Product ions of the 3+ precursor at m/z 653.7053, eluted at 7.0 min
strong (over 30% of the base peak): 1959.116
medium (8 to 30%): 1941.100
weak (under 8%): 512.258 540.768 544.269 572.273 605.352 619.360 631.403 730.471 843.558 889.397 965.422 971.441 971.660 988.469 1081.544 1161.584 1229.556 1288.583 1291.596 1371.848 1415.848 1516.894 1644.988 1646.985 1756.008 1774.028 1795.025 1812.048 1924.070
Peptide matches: {"NAEKTSGSNVKIVKVKKE": "99%"}
Chemical formula: C84H151N25O28; Calculated monoisotopic mass: 1958.1160 Da; Protein's organism: Homo sapiens
Assigned peaks: 631.40 y5; 730.47 y6; 843.56 y7; 971.66 y8; 1415.85 y13; 1516.89 y14; 1644.99 y15; 1774.03 y16; 544.27 b5; 889.40 b9; 988.47 b10; 1812.05 b17; 1756.01 y16-18; 971.44 b10-17; 1795.03 b17-17; 1959.12 parent

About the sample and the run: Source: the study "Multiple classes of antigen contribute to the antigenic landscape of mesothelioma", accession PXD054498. The sample under study is from Homo sapiens. The sample: material: pleural effusion cells; clinical group: epithelioid malignant pleural mesothelioma; extract: HLA class I peptides (W6/32 immunoprecipitation). Protease digestion: not performed. Note that the instrument was Bruker Daltonics timsTOF series.